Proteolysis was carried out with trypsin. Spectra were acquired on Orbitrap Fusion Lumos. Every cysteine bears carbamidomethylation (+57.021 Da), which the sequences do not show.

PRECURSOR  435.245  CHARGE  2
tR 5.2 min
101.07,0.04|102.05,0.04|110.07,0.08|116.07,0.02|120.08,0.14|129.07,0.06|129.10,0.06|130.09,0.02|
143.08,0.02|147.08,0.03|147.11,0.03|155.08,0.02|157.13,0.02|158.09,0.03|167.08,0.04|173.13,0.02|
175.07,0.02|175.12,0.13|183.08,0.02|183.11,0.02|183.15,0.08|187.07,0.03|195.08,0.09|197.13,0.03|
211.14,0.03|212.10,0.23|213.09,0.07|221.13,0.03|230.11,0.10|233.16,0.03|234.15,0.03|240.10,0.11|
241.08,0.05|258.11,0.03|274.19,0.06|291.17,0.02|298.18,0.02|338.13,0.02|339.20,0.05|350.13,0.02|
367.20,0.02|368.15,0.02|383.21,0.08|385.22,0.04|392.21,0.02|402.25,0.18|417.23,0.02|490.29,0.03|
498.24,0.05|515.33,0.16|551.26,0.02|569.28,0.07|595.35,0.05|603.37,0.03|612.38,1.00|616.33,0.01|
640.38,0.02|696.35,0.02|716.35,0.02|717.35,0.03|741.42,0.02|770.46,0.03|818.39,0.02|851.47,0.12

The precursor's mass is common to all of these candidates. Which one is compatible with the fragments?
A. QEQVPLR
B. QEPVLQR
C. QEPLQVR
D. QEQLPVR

Answer: C, QEPLQVR. Matched ions (b and y): 4 for A, 5 for B, 7 for C and 5 for D.

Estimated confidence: 99%
Assigned peaks: a1 at 101.07; immonium E at 102.05; y1-NH3 at 158.09; y1 at 175.12; int PL-CO at 183.15; int PL at 211.14; a2 at 230.11; b2-H2O at 240.10; b2-NH3 at 241.08; b2 at 258.11; y2 at 274.19; y5-NH3++ at 298.18; b3-NH3 at 338.13; int PLQ at 339.20; y3-NH3 at 385.22; y3 at 402.25; y4 at 515.33; y5-NH3 at 595.35; y5 at 612.38; y6 at 741.42